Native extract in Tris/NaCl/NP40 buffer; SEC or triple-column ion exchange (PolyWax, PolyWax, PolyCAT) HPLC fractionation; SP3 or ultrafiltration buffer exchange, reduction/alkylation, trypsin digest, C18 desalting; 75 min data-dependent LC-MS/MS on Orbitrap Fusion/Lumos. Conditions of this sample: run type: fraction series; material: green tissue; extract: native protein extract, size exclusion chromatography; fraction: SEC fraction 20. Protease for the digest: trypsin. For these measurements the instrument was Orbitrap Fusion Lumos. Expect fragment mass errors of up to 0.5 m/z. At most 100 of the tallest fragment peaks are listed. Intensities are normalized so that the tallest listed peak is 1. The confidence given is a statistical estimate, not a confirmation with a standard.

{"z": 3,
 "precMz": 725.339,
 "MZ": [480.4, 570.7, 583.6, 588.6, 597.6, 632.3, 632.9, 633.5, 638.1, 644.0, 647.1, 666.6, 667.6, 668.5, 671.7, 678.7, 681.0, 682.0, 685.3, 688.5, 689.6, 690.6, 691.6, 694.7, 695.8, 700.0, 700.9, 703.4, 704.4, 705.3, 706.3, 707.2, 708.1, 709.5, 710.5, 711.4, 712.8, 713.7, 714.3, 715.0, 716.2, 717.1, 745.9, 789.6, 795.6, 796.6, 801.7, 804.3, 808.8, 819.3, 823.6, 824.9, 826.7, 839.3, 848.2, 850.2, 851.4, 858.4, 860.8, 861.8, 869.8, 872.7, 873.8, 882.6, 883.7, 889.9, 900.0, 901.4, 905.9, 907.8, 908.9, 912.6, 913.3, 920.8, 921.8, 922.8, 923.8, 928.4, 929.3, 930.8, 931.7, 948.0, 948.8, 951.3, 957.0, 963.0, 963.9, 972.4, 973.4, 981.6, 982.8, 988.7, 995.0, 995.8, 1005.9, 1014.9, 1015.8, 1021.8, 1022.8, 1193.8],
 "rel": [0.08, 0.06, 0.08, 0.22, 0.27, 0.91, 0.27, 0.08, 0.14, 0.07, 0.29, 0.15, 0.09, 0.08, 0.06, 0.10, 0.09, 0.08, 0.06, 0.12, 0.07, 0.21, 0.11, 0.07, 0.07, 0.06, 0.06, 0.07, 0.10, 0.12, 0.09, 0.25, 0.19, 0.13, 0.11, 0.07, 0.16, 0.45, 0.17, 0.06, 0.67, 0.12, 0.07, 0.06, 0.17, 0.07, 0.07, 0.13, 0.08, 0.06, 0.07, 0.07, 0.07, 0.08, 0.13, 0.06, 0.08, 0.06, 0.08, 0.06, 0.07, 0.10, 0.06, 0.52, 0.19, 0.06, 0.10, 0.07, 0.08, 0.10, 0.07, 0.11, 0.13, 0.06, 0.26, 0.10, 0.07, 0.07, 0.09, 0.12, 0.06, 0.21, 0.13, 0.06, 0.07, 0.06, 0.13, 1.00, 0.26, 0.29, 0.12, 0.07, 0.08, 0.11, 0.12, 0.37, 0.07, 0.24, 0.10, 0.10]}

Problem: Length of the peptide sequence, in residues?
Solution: It contains 18 residues.

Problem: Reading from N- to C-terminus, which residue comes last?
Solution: Lysine (K)

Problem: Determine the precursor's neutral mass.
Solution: 2172.995 Da, calculated as (m/z − 1.00728) × 3.

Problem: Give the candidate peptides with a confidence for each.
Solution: AFQHVSSYDSAVSEWFWK
Estimated confidence: secure

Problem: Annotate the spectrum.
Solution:
480.4	y3
570.7	y9²⁺
583.6	b5
597.6	b11²⁺
666.6	y4
690.6	b13²⁺
709.5	y11²⁺
795.6	y5
848.2	b15²⁺
882.6	y6
883.7	y6 M+1
921.8	b16²⁺
981.6	y7
982.8	y7 M+1
1014.9	b17²⁺
1193.8	b11

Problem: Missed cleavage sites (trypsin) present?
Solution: No.

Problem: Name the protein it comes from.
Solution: MGS-like domain-containing protein (SELMODRAFT_180496, D8SKB9), residues 186 to 203; it is shared, with other genes numbering 1.